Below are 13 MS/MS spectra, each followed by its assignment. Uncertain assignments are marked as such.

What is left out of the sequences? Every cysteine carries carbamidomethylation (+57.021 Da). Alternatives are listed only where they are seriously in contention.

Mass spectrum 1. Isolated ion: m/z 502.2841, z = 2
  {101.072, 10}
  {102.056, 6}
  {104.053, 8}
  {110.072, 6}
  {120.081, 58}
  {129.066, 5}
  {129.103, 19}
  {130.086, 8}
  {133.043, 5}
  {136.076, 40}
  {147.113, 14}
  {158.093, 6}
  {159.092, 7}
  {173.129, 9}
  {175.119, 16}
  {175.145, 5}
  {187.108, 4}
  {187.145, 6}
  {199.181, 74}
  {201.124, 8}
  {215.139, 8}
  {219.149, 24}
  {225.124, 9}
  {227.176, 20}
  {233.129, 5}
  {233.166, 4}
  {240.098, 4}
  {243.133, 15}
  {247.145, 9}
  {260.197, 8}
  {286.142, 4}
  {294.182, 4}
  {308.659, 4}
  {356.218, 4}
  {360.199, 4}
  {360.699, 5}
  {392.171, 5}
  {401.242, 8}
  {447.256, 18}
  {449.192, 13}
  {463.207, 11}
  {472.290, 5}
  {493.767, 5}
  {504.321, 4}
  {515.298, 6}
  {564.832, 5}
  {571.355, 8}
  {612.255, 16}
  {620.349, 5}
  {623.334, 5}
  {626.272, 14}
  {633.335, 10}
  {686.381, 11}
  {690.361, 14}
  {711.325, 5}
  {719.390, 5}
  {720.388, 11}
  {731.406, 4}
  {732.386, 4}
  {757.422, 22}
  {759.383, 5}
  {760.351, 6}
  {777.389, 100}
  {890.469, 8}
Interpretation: FVADVVTPR
How sure: strong
Modifications: none | Theoretical neutral mass: 1002.5498 Da | Protein match: DUF3574 domain-containing protein (C7S16_1096, A0AAW9CSQ2) | Location: 70-78 | Taxon: Burkholderia thailandensis | Observed mass: 1002.554 Da
Matched peaks: {"immonium F": 120.08, "a_2+": 219.15, "y_7+": 757.42, "y_1+": 175.12, "y_6+": 686.38, "b_2+": 247.15, "y_5+": 571.36, "y_1-NH3+": 158.09, "y_4+": 472.29, "precursor-NH3++": 493.77, "int VAD": 286.14, "b_7+": 732.39}
Further peaks fit a co-eluting peptide: IISGQNFPK (2+, m/z 502.28): y_1+ 147.11, b_2+ 227.18, y_5+ 633.34, y_6+ 690.36, y_7+ 777.39, y_8+ 890.47

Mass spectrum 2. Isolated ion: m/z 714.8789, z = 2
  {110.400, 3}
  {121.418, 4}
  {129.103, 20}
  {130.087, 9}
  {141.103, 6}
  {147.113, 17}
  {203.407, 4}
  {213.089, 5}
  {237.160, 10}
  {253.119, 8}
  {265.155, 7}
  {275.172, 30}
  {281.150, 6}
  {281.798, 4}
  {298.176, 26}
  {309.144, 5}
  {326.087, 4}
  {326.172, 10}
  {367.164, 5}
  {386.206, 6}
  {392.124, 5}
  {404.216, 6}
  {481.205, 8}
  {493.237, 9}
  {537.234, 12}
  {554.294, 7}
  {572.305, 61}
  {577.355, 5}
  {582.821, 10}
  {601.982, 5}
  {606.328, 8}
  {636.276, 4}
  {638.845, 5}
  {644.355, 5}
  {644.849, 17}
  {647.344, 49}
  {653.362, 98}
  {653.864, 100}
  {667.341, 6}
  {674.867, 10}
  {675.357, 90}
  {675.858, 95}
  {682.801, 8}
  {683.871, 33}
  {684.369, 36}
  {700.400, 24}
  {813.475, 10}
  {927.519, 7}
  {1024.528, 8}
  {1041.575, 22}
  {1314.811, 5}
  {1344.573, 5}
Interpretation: no peptide assigned
Observed mass: 1427.743 Da

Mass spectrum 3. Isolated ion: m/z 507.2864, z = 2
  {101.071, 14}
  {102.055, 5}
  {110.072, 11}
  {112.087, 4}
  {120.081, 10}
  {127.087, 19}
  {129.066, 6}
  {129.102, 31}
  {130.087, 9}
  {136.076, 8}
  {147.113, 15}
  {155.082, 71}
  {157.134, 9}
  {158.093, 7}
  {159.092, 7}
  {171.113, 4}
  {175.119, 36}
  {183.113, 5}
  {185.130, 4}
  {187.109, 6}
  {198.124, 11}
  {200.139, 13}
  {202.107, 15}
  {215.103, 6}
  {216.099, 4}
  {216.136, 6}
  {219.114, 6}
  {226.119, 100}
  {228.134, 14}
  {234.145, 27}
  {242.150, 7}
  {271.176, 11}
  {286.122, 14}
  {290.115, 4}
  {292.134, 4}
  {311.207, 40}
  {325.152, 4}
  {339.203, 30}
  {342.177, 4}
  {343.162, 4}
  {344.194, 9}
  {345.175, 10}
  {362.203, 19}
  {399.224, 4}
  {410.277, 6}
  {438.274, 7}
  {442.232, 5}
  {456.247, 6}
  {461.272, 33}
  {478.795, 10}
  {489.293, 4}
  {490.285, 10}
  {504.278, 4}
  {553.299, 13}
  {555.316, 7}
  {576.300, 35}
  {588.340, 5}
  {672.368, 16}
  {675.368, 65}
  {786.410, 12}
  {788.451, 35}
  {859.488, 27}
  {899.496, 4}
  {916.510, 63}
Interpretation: unknown
Observed mass: 1012.558 Da

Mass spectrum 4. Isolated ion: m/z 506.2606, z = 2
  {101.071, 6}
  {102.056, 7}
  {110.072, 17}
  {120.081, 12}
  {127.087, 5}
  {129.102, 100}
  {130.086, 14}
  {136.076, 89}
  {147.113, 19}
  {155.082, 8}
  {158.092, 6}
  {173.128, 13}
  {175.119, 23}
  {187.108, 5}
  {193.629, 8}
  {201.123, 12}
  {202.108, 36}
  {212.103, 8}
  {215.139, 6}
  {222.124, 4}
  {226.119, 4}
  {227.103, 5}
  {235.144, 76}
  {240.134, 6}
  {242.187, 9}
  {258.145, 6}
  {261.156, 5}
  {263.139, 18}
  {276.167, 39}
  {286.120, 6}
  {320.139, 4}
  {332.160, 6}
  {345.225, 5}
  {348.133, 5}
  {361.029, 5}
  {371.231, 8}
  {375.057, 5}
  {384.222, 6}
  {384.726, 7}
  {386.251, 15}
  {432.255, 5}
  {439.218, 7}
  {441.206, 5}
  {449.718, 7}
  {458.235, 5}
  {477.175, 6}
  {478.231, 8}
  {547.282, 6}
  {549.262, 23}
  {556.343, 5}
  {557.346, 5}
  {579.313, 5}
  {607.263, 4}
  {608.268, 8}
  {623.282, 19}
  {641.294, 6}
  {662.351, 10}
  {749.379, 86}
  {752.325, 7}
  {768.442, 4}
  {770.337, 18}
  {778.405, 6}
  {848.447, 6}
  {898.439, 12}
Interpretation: YVSLASDTR
How sure: very strong
Modifications: none | Theoretical neutral mass: 1010.5033 Da | Protein match: Choline/carnitine/betaine transporter (BTH_II1109, Q2T693) | Location: 650-658 | Taxon: Burkholderia thailandensis | Observed mass: 1010.507 Da
Matched peaks: {"immonium Y": 136.08, "y_7+": 749.38, "a_2+": 235.14, "y_2+": 276.17, "y_1+": 175.12, "y_5+": 549.26, "b_2+": 263.14, "int SL-CO": 173.13, "int SL": 201.12, "y_6+": 662.35, "y_4+": 478.23, "int VSLA": 371.23, "y_8+": 848.45, "y_1-NH3+": 158.09, "b_3-H2O+": 332.16, "int VS": 187.11}

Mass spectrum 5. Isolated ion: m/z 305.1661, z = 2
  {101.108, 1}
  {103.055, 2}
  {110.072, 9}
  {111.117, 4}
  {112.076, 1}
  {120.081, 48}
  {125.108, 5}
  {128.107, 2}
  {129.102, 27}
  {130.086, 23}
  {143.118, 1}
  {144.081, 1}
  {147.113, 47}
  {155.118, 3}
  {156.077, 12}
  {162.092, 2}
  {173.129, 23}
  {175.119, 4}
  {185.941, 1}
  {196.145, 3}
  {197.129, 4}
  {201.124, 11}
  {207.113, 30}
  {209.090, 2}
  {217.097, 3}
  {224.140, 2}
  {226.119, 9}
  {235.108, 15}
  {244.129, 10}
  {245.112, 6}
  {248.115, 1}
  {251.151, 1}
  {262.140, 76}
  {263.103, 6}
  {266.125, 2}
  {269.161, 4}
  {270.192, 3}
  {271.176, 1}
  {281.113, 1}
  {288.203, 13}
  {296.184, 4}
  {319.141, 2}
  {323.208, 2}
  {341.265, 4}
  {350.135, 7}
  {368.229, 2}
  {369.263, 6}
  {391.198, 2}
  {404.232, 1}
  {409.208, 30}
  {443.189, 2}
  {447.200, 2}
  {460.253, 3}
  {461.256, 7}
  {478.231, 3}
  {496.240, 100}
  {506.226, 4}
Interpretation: no confident match
Observed mass: 608.318 Da

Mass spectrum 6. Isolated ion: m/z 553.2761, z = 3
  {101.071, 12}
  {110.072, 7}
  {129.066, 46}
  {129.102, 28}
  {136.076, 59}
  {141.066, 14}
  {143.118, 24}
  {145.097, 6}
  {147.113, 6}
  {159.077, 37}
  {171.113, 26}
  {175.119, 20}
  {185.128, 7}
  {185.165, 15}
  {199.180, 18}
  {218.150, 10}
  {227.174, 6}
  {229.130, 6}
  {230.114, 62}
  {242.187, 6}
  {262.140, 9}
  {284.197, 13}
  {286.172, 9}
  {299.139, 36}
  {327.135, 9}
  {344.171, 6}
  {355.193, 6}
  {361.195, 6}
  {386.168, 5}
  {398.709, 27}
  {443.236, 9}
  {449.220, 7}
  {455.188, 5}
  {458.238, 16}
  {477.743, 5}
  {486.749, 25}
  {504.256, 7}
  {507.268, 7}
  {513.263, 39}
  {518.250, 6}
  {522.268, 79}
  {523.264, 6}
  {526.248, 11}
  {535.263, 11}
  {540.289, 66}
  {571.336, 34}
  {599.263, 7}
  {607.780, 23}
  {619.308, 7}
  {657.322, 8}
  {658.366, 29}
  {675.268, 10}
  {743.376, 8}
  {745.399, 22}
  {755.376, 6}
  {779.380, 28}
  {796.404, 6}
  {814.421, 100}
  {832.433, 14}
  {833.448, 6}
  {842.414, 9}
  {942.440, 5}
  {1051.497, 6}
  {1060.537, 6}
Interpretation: no peptide assigned
Observed mass: 1656.806 Da

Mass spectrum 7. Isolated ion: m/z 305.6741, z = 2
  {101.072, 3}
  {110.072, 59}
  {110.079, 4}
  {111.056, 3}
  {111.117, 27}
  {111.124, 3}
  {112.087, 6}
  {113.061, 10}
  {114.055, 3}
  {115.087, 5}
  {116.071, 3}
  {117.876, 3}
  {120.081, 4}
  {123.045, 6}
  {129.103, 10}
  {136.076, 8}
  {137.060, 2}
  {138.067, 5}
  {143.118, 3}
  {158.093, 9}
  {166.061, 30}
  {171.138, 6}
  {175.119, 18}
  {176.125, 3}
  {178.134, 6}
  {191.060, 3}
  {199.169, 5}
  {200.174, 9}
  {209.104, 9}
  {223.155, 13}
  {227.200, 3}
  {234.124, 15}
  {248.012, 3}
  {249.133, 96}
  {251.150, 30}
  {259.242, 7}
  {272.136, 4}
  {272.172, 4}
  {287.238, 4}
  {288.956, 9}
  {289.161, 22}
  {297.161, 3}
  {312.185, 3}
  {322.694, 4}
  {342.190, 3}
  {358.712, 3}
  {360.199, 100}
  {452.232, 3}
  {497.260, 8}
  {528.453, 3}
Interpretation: none found
Observed mass: 609.334 Da

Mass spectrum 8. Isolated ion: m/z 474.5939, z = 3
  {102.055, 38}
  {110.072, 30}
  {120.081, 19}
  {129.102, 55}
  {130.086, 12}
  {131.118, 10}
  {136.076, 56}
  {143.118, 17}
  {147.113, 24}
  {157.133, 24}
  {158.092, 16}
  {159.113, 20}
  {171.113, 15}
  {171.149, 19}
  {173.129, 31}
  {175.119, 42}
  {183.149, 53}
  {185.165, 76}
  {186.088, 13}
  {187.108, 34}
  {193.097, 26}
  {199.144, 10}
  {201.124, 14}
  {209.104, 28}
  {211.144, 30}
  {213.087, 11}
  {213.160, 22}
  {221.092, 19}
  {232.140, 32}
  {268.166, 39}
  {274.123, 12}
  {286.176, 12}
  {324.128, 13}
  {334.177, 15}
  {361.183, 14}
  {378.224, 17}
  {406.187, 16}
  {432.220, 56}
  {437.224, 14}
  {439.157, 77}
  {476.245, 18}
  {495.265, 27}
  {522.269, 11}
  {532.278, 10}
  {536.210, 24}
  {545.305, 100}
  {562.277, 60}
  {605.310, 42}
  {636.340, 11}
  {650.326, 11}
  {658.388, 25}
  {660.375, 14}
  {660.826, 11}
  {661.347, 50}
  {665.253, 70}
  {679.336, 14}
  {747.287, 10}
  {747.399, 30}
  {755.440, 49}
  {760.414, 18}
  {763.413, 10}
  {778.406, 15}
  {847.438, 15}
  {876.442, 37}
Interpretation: VLGYIESGKAEGAK
How sure: strong
Modifications: none | Theoretical neutral mass: 1420.7562 Da | Protein match: Betaine aldehyde dehydrogenase (betB, A0AAW9CPD2) | Location: 336-349 | Taxon: Burkholderia thailandensis | Observed mass: 1420.760 Da
Matched peaks: {"a_2+": 185.17, "immonium Y": 136.08, "y_1-H2O+": 129.10, "y_12++": 605.31, "immonium E": 102.06, "y_9+": 876.44, "y_8+": 747.40, "y_10++": 495.27, "y_1+": 147.11, "b_2+": 213.16, "int LGY": 334.18, "y_7+": 660.38, "y_2-NH3+": 201.12, "y_1-NH3+": 130.09}

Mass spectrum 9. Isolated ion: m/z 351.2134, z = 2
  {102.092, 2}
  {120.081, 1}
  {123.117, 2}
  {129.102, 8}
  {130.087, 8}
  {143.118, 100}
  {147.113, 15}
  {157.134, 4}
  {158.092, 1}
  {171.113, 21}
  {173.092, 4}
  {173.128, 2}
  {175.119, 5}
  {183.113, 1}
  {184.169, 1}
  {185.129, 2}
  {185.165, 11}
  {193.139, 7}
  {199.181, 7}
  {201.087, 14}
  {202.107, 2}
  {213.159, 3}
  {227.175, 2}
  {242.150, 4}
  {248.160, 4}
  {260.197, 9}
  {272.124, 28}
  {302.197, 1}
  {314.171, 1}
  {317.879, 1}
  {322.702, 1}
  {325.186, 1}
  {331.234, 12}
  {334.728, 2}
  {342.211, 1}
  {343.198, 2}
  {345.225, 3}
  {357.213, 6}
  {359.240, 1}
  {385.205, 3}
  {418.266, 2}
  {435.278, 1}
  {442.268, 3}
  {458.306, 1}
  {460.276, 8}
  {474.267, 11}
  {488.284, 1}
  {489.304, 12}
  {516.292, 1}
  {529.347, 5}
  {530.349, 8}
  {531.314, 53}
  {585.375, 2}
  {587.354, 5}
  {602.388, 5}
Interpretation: GLAEAIK
How sure: strong
Modifications: none | Theoretical neutral mass: 700.4119 Da | Protein match: Universal stress family protein (C7S16_6203, A0AAW9CMM7) | Location: 62-68 | Taxon: Burkholderia thailandensis | Observed mass: 700.412 Da
Matched peaks: {"a_2+": 143.12, "y_5+": 531.31, "int AEA": 272.12, "b_2+": 171.11, "y_1+": 147.11, "int AE": 201.09, "y_3+": 331.23, "y_2+": 260.20, "y_4+": 460.28, "y_1-NH3+": 130.09, "y_1-H2O+": 129.10, "int LA-CO": 157.13, "int AE-CO": 173.09, "b_3+": 242.15, "y_4-H2O+": 442.27, "int LA": 185.13, "y_6++": 322.70, "int LAE": 314.17, "precursor-H2O++": 342.21}

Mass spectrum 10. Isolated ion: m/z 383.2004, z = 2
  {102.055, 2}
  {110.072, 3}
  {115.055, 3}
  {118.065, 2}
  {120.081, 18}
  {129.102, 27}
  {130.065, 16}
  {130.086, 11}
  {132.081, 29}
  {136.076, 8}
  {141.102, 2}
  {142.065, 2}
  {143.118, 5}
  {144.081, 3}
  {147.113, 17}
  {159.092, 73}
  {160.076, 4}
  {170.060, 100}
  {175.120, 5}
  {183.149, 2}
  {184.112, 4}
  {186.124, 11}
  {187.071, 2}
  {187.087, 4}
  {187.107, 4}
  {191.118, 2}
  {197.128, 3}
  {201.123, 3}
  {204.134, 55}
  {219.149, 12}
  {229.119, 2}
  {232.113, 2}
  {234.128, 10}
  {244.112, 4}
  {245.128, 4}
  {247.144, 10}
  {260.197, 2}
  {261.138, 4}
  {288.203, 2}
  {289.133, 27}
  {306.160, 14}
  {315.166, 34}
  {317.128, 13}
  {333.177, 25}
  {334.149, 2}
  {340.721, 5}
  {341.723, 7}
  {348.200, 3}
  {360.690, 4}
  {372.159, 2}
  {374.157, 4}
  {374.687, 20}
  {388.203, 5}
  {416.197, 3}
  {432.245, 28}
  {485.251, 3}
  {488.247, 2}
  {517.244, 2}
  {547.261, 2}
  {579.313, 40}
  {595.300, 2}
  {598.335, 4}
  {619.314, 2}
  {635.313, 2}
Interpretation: unidentified
Observed mass: 764.386 Da

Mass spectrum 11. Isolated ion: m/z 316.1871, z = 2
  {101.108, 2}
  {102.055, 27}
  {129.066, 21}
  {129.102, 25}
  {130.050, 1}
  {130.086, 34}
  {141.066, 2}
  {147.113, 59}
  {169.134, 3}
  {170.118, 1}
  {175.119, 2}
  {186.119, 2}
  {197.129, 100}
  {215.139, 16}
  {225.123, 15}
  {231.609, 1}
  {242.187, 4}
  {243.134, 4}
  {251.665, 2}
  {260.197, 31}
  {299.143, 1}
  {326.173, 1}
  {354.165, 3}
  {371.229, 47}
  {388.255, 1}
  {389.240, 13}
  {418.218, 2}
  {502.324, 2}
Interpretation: no reliable match
Observed mass: 630.360 Da

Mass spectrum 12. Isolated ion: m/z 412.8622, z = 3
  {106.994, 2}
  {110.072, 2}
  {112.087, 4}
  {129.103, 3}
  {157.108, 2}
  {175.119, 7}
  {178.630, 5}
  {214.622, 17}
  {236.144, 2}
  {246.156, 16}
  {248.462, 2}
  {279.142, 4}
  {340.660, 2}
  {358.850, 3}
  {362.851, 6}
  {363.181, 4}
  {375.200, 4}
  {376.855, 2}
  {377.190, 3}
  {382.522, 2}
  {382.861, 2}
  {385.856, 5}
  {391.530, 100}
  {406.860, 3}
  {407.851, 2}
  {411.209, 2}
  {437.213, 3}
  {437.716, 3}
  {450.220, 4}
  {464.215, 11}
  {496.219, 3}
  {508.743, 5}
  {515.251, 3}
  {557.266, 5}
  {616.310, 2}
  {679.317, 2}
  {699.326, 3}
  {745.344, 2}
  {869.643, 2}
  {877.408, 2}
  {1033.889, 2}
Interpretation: RRDETGM(ox)EAR
How sure: moderate
Observed mass: 1235.565 Da
Matched peaks: {"precursor-CH4SO+++": 391.53, "b_3++": 214.62, "y_2+": 246.16, "y_1+": 175.12, "y_3+": 375.20, "b_4++": 279.14, "immonium R-NH3": 112.09, "b_8++": 496.22, "precursor-H2O+++": 406.86, "y_7-CH4SO+": 745.34, "b_2++": 157.11, "y_6++": 340.66, "b_3-NH3+": 411.21}

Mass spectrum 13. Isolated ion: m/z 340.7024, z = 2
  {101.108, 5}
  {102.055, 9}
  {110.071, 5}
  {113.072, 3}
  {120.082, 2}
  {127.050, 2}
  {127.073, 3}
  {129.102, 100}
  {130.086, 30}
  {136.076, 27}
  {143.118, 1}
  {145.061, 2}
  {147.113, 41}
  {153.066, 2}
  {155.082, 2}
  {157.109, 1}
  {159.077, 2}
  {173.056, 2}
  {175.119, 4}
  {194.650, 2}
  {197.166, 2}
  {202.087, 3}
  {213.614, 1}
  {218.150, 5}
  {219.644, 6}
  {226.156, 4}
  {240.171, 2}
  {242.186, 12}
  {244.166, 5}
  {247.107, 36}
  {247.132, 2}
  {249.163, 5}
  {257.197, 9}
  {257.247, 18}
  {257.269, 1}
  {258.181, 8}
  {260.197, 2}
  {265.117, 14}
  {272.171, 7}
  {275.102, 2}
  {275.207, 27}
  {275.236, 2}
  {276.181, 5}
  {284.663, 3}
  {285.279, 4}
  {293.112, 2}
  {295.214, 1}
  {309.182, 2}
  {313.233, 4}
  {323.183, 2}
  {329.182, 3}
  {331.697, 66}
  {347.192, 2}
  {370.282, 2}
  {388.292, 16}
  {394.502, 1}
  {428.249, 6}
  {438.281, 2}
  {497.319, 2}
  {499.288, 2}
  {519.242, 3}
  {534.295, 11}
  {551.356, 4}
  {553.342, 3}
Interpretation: not identified
Observed mass: 679.390 Da

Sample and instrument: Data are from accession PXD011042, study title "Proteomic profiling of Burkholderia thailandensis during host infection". The study covers Homo sapiens and Burkholderia thailandensis. The study applies BONCAT labelling (azidonorleucine incorporated through an engineered methionyl-tRNA synthetase, then biotin click chemistry and streptavidin enrichment) to Burkholderia thailandensis. It profiles the bacterial proteome during infection of A549 human lung epithelial cells and compares it with bacterial monoculture in LB. Input lysates and enriched eluates were analysed, with three biological replicates per condition for the quantitative comparison. Proteolysis was carried out with trypsin. Data acquired on Q Exactive.